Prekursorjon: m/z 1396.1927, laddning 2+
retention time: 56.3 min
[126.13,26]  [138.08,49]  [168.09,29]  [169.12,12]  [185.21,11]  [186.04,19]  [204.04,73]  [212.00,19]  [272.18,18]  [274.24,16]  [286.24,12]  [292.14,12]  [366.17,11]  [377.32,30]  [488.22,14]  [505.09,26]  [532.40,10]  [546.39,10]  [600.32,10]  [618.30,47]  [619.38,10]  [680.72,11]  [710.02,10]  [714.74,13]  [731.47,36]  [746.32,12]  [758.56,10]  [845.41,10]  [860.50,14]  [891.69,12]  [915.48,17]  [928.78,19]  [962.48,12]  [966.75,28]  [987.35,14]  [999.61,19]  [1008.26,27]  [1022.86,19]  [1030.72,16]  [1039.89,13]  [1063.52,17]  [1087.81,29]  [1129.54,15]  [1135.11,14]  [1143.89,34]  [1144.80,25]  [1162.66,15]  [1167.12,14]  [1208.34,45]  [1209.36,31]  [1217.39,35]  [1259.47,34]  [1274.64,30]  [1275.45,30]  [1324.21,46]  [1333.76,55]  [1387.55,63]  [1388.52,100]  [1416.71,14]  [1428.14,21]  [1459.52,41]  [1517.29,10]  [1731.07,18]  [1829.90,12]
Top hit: KDDEVFRTAVGDLNQNEEILQTEK
ID confidence: 90%
PTMs: none
Chemical formula: C118H191N33O45
Monoisotopic mass: 2790.3672 Da
Explained intensity: 31%
What each peak is:
1387.55,prec-H2O²⁺
1333.76,b12
618.30,y5
1208.34,b21²⁺ or y21-H2O²⁺
731.47,y6
1217.39,y21²⁺
1274.64,y22²⁺
377.32,y3
1087.81,b19²⁺
966.75,b17²⁺
505.09,y4
488.22,b4
860.50,y7
600.32,y5-H2O
619.38,y5 13C

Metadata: The sample was prepared from Mus musculus. Sample details: strain: Swiss; material: brain synaptic membrane fraction; time: postnatal day 15; extract: immunoprecipitation, on-bead tryptic digest. For digestion, trypsin was used. Precursors were fragmented using HCD; instrument: Orbitrap Fusion Lumos. Fragment tolerance: 0.5 m/z.